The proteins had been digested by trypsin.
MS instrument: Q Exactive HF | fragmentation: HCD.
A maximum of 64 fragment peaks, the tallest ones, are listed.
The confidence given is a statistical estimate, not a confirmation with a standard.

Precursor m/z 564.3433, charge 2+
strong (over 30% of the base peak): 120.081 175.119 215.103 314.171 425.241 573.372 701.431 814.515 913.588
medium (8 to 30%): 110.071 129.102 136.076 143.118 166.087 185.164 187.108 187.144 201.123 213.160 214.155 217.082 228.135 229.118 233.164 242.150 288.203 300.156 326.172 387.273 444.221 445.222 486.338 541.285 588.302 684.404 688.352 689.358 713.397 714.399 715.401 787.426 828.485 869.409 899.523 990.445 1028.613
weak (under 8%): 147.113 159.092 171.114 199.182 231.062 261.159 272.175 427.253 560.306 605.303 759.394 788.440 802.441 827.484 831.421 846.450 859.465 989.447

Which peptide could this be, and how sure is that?
1. VDVLQSVVLR [firm]

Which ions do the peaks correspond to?
| m/z | ion |
|---|---|
| 175.119 | y1 |
| 185.164 | VL-CO internal |
| 187.108 | a2 |
| 213.160 | VL internal |
| 214.155 | LQ-CO internal |
| 215.103 | b2 |
| 242.150 | LQ internal |
| 288.203 | y2 |
| 314.171 | b3 |
| 387.273 | y3 |
| 427.253 | b4 |
| 486.338 | y4 |
| 573.372 | y5 |
| 684.404 | y6-NH3 |
| 701.431 | y6 |
| 814.515 | y7 |
| 913.588 | y8 |
| 1028.613 | y9 |

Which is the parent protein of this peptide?
Nuclear pore complex protein (nup107, A0A8D3CR60), residues 175 to 184.

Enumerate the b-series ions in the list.
b2, b3 and b4.

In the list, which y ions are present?
y1, y2, y3, y4, y5, y6, y7, y8 and y9.